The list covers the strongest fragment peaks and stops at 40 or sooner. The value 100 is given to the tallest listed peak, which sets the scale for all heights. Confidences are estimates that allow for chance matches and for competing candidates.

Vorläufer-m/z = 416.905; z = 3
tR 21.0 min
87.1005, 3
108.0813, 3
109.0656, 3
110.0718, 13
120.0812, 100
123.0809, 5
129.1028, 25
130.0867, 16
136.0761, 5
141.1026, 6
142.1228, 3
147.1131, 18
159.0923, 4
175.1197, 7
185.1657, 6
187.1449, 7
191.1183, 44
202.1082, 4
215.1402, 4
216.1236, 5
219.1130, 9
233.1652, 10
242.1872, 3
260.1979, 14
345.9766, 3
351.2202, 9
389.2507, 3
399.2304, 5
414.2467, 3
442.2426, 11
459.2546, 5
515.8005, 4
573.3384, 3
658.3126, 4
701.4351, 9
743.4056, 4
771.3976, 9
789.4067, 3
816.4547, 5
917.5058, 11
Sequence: AFITDVRGELK
How sure: 99%
PTMs: none; Chemical formula: C56H93N15O17; Theoretical neutral mass: 1247.6874 Da; Share of listed intensity explained: 72%; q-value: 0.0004; Observed mass: 1247.693 Da
Peak assignments:
ion	m/z
Imm-F	120.08
y1-H2O	129.10
y1-NH3	130.09
y1	147.11
int(IT-CO)	187.14
a2	191.12
int(IT)	215.14
b2	219.11
y2-H2O	242.19
y2	260.20
y6++	351.22
int(VRGE)	442.24
y8++	459.25
y9++	515.80
y6	701.44
y7	816.45
y8	917.51

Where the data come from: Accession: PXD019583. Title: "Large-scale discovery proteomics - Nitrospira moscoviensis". Species sampled: Nitrospira moscoviensis. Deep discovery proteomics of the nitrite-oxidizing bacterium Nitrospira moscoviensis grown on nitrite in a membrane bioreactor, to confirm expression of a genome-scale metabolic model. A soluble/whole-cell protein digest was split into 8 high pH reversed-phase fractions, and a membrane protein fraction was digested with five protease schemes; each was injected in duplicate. Recorded for this sample: strain: M-1; genome: NZ_CP011801.1; material: cells; medium: NOB mineral salts medium with nitrite; setting: membrane bioreactor, steady state; extract: membrane protein fraction (DDM solubilised). The proteins had been digested by trypsin. Spectrometer: Q Exactive.